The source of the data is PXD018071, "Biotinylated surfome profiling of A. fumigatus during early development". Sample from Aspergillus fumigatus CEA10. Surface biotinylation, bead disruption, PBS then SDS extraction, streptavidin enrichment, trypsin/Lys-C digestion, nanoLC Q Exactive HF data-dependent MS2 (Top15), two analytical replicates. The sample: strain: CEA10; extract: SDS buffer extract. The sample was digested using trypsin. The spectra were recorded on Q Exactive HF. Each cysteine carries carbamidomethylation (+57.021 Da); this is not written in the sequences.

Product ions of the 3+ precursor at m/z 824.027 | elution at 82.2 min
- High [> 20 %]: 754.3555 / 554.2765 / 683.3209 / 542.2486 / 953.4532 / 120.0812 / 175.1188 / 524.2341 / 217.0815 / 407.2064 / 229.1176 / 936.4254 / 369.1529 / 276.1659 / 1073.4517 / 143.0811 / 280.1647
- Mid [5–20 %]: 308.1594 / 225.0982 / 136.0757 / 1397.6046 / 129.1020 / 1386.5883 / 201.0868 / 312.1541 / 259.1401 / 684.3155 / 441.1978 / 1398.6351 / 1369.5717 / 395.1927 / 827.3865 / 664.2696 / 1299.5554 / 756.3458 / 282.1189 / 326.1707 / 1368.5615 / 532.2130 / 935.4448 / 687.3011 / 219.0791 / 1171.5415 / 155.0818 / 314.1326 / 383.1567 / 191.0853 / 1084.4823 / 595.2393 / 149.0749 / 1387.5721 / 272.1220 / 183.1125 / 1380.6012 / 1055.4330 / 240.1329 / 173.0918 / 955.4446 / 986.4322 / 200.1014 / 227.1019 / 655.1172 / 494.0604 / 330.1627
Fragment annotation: y1 175.1188, y2 276.1659, y3 407.2064, y4 554.2765, y5 683.3209, y6 754.3555, y8 953.4532, y9 1084.4823, y10 1171.5415, y12 1397.6046, b3 326.1707, b4 441.1978, b5 542.2486, b9 986.4322, b10 1073.4517, b12 1299.5554, b13 1386.5883, y2-NH3 259.1401, y8-H2O 935.4448, y8-NH3 936.4254, y12-NH3 1380.6012, b3-H2O 308.1594, b5-H2O 524.2341, b6-H2O 687.3011, b10-H2O 1055.4330, b13-H2O 1368.5615, b13-NH3 1369.5717, internal-AA 143.0811, internal-AE-CO 173.0918, internal-SM-CO 191.0853, internal-QA 200.1014, internal-AE 201.0868, internal-DT 217.0815, internal-SM 219.0791, internal-SH 225.0982, internal-PE 227.1019, internal-LD 229.1176, internal-AAE 272.1220, internal-GSH 282.1189, internal-SPE 314.1326, internal-GSHS 369.1529, imm(F) 120.0812, imm(Y) 136.0757
Plausible peptides:
1) [-17.0265]-QTLDTYGSHSPESMQAAEFMTR: 99%
PTMs: cyclisation to pyroglutamate on the N-terminus
Formula: C104H156N28O38S2
Monoisotopic mass: 2469.0577 Da
Intensity explained: 78%
Bond coverage: 14 of 21
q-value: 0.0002
Protein: Nephrocystin 3-like N-terminal domain-containing protein (KXV57_000471, A0A9P8N8D5)
Location: 826-847
Measured neutral mass: 2469.059 Da